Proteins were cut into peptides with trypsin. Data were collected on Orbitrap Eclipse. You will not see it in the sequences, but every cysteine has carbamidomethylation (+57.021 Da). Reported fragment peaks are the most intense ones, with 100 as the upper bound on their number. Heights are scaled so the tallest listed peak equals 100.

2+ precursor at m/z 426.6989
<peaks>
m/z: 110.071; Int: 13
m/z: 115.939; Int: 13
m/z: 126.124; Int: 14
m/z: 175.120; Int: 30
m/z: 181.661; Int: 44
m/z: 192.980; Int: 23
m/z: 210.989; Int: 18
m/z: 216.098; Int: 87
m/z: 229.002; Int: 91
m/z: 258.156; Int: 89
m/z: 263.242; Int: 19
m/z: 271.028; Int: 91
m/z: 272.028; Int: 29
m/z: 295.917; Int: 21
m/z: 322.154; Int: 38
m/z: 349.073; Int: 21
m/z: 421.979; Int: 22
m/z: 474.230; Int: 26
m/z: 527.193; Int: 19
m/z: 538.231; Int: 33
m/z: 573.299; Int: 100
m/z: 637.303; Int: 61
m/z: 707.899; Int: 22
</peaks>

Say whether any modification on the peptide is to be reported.
Yes. To be listed: oxidation on M6.

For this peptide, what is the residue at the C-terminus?
Arginine, written R.

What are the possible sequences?
SQVTDM[Oxidation]R
Match confidence: secure, 99%

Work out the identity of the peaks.
y1 at 175.120, y2 at 322.154, y4 at 538.231, y5 at 637.303, b2 at 216.098, y2-CH4SO at 258.156, y4-CH4SO at 474.230, y5-CH4SO at 573.299

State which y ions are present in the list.
y1, y2, y4 and y5.

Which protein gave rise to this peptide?
ATP-dependent Clp protease proteolytic subunit 1 (clpP1, P9WPC5), residues 2 to 8.

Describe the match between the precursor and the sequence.
The m/z calculates to 426.6976, so the error is +3.0 ppm.

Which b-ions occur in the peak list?
b2.